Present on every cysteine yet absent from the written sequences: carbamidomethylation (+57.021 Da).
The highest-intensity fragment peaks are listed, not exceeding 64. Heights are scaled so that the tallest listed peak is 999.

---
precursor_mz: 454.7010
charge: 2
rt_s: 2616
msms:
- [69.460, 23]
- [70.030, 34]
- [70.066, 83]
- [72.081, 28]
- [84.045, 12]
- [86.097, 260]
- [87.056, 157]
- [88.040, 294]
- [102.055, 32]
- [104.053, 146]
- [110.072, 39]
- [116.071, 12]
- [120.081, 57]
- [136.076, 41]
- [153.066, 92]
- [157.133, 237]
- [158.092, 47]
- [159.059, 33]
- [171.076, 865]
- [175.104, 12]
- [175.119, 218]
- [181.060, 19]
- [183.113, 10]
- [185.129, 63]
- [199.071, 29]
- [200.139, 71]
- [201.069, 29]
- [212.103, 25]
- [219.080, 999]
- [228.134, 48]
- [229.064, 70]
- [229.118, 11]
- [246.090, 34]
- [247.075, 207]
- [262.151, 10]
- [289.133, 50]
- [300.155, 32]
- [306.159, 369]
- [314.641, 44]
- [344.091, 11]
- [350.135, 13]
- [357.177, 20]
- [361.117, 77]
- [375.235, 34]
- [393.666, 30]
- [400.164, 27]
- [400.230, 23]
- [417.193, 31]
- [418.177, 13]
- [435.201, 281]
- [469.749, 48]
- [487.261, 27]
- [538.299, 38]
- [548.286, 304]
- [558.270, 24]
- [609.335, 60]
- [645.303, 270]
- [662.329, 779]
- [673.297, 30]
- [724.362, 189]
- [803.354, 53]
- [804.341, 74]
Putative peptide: DMNLEMR
Confidence: 0.99
Formula: C35H61N11O13S2
Mass error: -1.9 ppm
Explained intensity: 66%
Cleavages seen: 5 of 6
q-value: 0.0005
Matched peaks: 84.045 is Imm-E-H2O | 86.097 is Imm-L/I | 87.056 is Imm-N | 88.040 is a1+ | 102.055 is Imm-E | 104.053 is Imm-M | 158.092 is y1-NH3+ | 175.119 is y1+ | 200.139 is internal-NL-CO | 219.080 is a2+ | 228.134 is internal-NL | 229.064 is b2-H2O+ | 246.090 is internal-MN | 247.075 is b2+ | 289.133 is y2-NH3+ | 306.159 is y2+ | 344.091 is b3-NH3+ | 357.177 is internal-NLE | 361.117 is b3+ | 417.193 is y3-H2O+ | 418.177 is y3-NH3+ | 435.201 is y3+ | 548.286 is y4+ | 645.303 is y5-NH3+ | 662.329 is y5+

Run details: Sample source (organism): Methylocystis hydrogenophila. Sample details: strain: SC2; material: cells. Proteolytic enzyme: trypsin. Source instrument: Q Exactive.